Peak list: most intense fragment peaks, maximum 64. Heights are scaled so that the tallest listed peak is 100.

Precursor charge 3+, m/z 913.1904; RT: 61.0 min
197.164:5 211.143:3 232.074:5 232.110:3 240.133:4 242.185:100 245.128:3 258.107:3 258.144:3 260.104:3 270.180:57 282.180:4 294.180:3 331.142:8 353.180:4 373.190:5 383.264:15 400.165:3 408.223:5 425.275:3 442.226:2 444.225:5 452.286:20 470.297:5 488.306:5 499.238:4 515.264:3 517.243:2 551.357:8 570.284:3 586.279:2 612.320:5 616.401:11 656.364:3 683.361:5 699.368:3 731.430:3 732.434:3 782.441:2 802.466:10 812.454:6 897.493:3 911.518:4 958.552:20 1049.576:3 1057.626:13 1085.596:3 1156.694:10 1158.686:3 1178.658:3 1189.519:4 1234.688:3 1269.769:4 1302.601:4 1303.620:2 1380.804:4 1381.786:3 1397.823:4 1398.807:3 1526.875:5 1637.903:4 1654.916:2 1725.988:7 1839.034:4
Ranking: {"[+57.0215]-VLLSVAC[+57.0215]VLAQEQLVVGVADKDLLK": "70%", "something else": "30%"}
Marked peaks:
- 242.185: a2
- 270.180: b2
- 958.552: y9
- 452.286: b4-H2O
- 383.264: b3
- 1057.626: y10
- 616.401: y5
- 1156.694: y11
- 802.466: y7
- 551.357: b5-H2O
- 331.142: int(VAC[+57.0215])
- 1725.988: y16
- 444.225: int(AC[+57.0215]VL)
- 232.074: int(AC[+57.0215])
- 488.306: y4
- 470.297: b4
- 1526.875: y14
- 373.190: int(C[+57.0215]VL)
- 911.518: y17-NH3²⁺
- 1269.769: y12
- 1637.903: y15-NH3
- 1839.034: y17
- 1397.823: y13
- 1380.804: y13-NH3
- 240.133: int(SVA-H2O)
- 260.104: int(C[+57.0215]V)
- 1234.688: y23²⁺
- 232.110: int(C[+57.0215]V-CO)
- 258.107: int(QE)
- 731.430: y6
- 1049.576: y19²⁺
- 258.144: int(SVA)
- 1654.916: y15
- 442.226: int(LAQE)

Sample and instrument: Experimental condition: genotype: wild type. Digest: trypsin. Fragment ions were generated by HCD.